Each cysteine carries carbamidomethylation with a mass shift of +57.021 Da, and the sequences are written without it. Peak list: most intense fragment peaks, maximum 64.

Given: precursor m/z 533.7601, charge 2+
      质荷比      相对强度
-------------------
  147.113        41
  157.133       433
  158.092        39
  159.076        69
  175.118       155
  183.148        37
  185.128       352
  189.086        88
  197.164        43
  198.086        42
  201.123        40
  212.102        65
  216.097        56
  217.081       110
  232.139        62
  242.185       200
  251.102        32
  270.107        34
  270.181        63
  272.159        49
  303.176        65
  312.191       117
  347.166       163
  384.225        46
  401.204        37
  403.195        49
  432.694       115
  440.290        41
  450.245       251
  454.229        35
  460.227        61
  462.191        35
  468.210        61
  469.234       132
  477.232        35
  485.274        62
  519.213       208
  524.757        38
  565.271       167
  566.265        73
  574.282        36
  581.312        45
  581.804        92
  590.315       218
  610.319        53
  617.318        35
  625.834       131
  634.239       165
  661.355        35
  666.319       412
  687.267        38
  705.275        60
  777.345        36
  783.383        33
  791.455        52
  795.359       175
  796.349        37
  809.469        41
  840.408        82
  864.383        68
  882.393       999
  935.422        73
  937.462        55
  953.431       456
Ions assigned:
m/z 175.118: y1
m/z 232.139: y2
m/z 303.176: y3
m/z 450.245: y4
m/z 565.271: y5
m/z 666.319: y6
m/z 795.359: y7
m/z 882.393: y8
m/z 953.431: y9
m/z 185.128: b2
m/z 272.159: b3
m/z 401.204: b4
m/z 158.092: y1-17
m/z 777.345: y7-18
m/z 864.383: y8-18
m/z 432.694: y8-18^2
m/z 935.422: y9-18
m/z 468.210: y9-18^2
m/z 157.133: a2
m/z 524.757: precursor-18^2
m/z 159.076: int AS
m/z 189.086: int SE-28
m/z 217.081: int SE
Top candidate: IASETDFAGR
How sure: 99%
Close rivals: none in contention
Elemental formula: C45H71N13O17
Precursor error: -3.2 ppm
Matched intensity: 60%
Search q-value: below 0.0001
Protein match: Elongation factor Ts, mitochondrial (PTTT1_LOCUS1977, A0A8J9X060)
Species: Phaeodactylum tricornutum
Measured neutral mass: 1065.506 Da
Residues whose order the peaks leave open: none

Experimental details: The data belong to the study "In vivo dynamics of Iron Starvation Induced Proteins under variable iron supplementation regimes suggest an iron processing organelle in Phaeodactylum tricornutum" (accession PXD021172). The sample was sourced from Phaeodactylum tricornutum. Recorded for this sample: material: cells. The proteins had been digested by trypsin. What were the spectra measured on? Q Exactive Plus.